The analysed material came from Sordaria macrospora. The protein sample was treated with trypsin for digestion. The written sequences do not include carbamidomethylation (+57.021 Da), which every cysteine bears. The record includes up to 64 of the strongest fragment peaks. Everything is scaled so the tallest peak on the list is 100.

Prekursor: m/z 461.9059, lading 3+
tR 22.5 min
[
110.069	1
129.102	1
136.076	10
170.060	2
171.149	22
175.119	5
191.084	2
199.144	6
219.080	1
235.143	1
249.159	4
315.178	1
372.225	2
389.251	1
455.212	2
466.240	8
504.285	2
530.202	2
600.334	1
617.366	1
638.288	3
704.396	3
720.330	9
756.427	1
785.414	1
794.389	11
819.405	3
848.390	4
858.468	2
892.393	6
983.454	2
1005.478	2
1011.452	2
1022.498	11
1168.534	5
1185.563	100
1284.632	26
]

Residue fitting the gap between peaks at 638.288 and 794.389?
The separation is 156.101, consistent with arginine (R) at residue mass 156.101.

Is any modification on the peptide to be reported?
No, nothing to report.

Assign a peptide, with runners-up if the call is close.
1. VVYLDRGDQYR (0.99)

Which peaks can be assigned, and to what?
* 175.119 = y1
* 466.240 = y3
* 638.288 = y5
* 794.389 = y6
* 455.212 = y7++
* 1022.498 = y8
* 1185.563 = y9
* 1284.632 = y10
* 199.144 = b2
* 892.393 = y7-NH3
* 1005.478 = y8-NH3
* 1168.534 = y9-NH3
* 171.149 = a2
* 136.076 = immonium Y
Probably co-isolated: AHSSM[Oxidation]VGVDLPQK/3 at m/z 462.23, with y3 372.225, b5 530.202, y5 600.334, y7 756.427